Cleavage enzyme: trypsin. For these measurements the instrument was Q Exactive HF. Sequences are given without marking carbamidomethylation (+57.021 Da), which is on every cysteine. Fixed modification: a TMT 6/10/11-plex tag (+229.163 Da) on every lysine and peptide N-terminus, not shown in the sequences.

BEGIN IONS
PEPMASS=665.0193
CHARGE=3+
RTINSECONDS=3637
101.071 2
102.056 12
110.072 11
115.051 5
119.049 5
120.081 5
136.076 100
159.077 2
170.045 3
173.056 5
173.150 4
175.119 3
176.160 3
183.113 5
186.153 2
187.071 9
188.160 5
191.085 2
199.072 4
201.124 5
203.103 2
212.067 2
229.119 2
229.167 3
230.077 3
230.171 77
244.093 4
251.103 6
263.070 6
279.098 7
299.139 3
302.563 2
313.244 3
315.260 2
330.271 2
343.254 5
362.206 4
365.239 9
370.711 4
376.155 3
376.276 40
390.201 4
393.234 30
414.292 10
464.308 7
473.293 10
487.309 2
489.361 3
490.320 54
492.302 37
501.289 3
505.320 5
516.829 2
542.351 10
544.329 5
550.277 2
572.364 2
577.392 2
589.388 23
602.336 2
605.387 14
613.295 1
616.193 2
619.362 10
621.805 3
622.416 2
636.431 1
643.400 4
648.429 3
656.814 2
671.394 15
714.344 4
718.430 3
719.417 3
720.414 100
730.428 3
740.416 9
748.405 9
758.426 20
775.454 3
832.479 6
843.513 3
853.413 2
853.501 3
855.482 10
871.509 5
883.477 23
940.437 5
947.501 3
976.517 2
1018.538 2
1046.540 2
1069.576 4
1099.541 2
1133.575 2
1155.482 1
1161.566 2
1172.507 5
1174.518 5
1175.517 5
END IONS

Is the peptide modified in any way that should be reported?
No, nothing to report.

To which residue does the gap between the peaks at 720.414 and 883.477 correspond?
The match is tyrosine (Y): gap 163.063, residue mass 163.063.

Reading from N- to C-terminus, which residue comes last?
Lysine, written K.

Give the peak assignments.
ion	m/z
immonium Y	136.076
b4	720.414
cleaved tag	230.171
y2	490.320
y1	376.276
b2	492.302
b1	393.234
b5	883.477
y3	589.388
y5-NH3	758.426
b3	605.387
immonium E	102.056
y2-NH3	473.293
a5	855.482
a1	365.239
GE internal	187.071
DY internal	279.098
a2	464.308
DY-CO internal	251.103
y6	832.479
ID-CO internal	201.124
GG internal	115.051
DG internal	173.056
GGE internal	244.093
DGG internal	230.077
y4	718.430
y7	947.501
y5	775.454
ID internal	229.119
b6	1046.540
GE-CO internal	159.077
a7	1133.575
a3	577.392
b7	1161.566
y3-NH3	572.364

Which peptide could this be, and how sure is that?
YVIDYYDGGEVNK 0.99

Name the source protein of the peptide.
Holocytochrome c-type synthase (Hccs, P53702), residues 228 to 240.

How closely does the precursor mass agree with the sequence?
That is an error of +5.7 ppm, since the calculated m/z is 665.0155.

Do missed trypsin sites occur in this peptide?
There are none.